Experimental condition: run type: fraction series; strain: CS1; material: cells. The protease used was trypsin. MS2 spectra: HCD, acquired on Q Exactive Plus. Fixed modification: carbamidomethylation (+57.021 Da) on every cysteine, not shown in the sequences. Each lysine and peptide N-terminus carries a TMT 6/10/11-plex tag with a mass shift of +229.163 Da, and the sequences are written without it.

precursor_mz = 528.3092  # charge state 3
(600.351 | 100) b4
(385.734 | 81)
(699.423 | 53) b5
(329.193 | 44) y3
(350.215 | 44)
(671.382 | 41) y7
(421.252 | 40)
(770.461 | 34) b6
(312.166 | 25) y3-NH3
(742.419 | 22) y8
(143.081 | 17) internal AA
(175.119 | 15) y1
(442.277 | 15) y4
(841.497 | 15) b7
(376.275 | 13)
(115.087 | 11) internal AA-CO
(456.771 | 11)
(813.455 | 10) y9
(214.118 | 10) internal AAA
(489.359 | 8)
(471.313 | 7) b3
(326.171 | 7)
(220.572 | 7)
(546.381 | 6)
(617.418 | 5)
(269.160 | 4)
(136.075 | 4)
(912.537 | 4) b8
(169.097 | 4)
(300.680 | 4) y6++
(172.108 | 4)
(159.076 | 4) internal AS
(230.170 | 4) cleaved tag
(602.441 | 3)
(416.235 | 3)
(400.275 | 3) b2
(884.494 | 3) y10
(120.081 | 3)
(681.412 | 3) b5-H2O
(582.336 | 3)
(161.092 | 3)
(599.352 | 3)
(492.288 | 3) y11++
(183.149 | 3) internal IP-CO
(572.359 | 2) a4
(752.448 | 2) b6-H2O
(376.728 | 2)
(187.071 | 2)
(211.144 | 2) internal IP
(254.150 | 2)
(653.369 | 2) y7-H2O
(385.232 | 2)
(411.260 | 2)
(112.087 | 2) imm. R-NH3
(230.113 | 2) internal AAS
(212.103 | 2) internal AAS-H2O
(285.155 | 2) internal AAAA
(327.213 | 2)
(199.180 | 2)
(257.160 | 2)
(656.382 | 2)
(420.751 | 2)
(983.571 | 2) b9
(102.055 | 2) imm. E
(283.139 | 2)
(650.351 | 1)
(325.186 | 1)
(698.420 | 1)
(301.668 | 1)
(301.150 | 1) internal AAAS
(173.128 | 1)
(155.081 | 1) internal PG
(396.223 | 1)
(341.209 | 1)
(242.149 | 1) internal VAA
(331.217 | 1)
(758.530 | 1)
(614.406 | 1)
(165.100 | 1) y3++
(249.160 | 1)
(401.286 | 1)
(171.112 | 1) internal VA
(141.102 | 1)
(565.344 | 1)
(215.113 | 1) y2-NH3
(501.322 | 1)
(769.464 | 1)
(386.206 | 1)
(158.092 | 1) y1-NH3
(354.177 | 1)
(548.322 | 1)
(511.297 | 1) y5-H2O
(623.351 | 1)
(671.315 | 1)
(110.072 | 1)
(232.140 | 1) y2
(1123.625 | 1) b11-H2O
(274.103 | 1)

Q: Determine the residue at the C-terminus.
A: Arginine [R].

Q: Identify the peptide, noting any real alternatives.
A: GLAEVAAAAASIPGR
How sure: 0.99
Next best: none

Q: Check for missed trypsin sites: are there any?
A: None were missed.

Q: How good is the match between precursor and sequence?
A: Calculation gives m/z 528.3087, hence an error of +1.0 ppm.